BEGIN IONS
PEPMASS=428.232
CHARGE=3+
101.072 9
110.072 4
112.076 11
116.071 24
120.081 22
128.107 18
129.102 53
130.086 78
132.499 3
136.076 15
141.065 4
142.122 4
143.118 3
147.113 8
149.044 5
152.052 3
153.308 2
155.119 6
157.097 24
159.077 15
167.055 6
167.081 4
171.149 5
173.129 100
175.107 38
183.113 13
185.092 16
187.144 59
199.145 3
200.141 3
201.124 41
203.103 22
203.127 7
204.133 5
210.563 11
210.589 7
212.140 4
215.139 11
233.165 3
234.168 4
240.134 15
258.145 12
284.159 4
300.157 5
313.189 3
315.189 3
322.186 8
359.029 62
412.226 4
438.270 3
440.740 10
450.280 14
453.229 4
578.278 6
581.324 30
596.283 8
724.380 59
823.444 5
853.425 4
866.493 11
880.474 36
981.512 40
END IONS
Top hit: KSMLYSLQAGGK
Reliability: possible, 50%
Next best: -
Peak assignments: y1 (147.113), y2 (204.133), b7 (823.444), b7++ (412.226), y1-H2O (129.102), y1-NH3 (130.086), imm. Q (101.072), imm. Y (136.076)

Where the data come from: Species of origin: Bacillus subtilis subsp. subtilis str. 168. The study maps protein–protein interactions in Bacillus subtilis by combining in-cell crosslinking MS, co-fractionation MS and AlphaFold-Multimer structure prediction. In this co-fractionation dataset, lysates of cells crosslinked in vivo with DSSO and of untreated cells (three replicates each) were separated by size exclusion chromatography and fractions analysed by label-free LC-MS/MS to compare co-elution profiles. Sample details: strain: 168. enzyme=trypsin. The spectra were recorded on Q Exactive.